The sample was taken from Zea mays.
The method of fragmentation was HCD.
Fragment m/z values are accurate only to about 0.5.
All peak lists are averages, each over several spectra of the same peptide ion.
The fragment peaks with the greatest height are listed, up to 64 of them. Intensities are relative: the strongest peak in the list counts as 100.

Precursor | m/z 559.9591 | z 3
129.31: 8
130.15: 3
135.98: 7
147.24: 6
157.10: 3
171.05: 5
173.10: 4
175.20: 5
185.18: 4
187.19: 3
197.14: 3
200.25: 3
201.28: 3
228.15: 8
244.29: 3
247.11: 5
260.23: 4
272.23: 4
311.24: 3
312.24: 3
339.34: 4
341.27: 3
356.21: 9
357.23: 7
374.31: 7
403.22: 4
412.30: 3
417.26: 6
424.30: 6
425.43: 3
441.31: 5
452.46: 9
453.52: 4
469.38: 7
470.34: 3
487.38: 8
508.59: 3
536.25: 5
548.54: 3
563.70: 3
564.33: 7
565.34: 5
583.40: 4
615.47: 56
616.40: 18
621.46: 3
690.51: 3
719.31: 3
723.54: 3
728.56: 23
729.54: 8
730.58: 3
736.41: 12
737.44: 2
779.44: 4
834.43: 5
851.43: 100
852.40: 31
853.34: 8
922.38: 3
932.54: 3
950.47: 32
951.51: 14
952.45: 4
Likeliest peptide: REMFGDDVLGALNIK (confidence 99%)
Order not shown by the fragments: R1-M3, G10-A11
Ion assignments: y1 at 147.24, y2 at 260.23, y3-H2O or y7-NH3²⁺ at 356.21, y3 at 374.31, b3 at 417.26, y4-H2O at 469.38, y4 at 487.38, b4 at 564.33, y6 at 615.47, y6 isotope at 616.40, b5 at 621.46, b6-NH3 at 719.31, y7 at 728.56, y7 isotope at 729.54, b6 at 736.41, b6 isotope at 737.44, b7 at 851.43, b7 isotope at 852.40, b8 at 950.47, b8 isotope at 951.51